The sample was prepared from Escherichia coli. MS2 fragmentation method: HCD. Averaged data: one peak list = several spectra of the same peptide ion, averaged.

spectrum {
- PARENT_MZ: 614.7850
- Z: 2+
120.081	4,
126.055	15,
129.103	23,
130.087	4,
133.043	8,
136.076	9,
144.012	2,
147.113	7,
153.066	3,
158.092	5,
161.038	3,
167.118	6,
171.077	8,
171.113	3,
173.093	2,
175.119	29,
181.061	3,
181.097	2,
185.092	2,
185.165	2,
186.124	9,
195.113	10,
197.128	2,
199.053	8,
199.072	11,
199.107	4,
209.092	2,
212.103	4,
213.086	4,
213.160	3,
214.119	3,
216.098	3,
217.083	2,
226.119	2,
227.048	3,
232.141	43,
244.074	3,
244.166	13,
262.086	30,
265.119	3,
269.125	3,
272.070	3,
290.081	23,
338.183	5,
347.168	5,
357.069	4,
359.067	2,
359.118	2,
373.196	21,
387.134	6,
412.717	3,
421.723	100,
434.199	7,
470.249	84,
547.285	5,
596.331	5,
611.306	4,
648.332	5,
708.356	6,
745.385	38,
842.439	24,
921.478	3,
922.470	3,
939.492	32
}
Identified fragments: {"133.043": "a1", "158.092": "y1-NH3", "167.118": "PP-CO internal", "171.113": "PT-CO internal", "175.119": "y1", "181.097": "PT-H2O internal", "195.113": "PP internal", "199.107": "PT internal", "232.141": "y2", "262.086": "a2", "272.070": "b2-H2O", "290.081": "b2", "347.168": "y3", "373.196": "y7(2+)", "387.134": "b3", "412.717": "y8-H2O(2+)", "421.723": "y8(2+)", "434.199": "y4", "470.249": "y9(2+)", "547.285": "y5", "611.306": "PPTISN(deam) internal", "648.332": "y6", "745.385": "y7", "842.439": "y8", "921.478": "y9-H2O", "922.470": "y9-NH3", "939.492": "y9"}
Candidate: C(cam)EPPPTISN(deam)GR [99%]
Mods: carbamidomethylation on C1 and deamidation on N9
Theoretical neutral mass: 1227.5554 Da
Backbone bonds with an ion: 9 of 10